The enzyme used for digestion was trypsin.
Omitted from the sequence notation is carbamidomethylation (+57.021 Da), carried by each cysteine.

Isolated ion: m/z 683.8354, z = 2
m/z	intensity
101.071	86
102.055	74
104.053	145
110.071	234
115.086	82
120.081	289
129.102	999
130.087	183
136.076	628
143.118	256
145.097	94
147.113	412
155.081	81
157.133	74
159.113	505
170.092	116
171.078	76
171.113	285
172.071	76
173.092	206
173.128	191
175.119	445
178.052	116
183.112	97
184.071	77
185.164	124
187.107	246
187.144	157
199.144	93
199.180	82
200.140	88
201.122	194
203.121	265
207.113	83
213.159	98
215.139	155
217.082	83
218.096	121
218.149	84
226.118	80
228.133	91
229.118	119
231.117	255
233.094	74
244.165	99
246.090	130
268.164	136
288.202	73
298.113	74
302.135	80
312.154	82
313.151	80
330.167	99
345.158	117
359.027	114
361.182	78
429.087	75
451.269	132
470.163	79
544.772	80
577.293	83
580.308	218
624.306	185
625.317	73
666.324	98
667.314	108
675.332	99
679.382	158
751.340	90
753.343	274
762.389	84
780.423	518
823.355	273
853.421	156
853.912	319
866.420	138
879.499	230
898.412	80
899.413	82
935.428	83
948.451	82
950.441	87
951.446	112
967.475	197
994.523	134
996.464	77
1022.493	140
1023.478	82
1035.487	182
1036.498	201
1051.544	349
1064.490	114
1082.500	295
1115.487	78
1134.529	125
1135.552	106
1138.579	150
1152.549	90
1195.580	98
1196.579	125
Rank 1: GGGGSGDVTVEYIR
Posterior probability: 99%
Calculated monoisotopic mass: 1365.6525 Da | Intensity explained: 24% | Cleavages seen: 11 of 13 | Precursor neutral mass: 1365.656 Da
Annotation: [(102.055, "imm E"), (136.076, "imm Y"), (172.071, "b3"), (175.119, "y1"), (288.202, "y2"), (298.113, "b5-H2O"), (312.154, "internal-TVE-H2O"), (330.167, "internal-TVE"), (451.269, "y3"), (470.163, "b7-H2O"), (580.308, "y4"), (675.332, "prec-NH3^2"), (679.382, "y5"), (780.423, "y6"), (879.499, "y7"), (994.523, "y8"), (1051.544, "y9"), (1138.579, "y10"), (1195.580, "y11"), (1196.579, "y11 iso1")]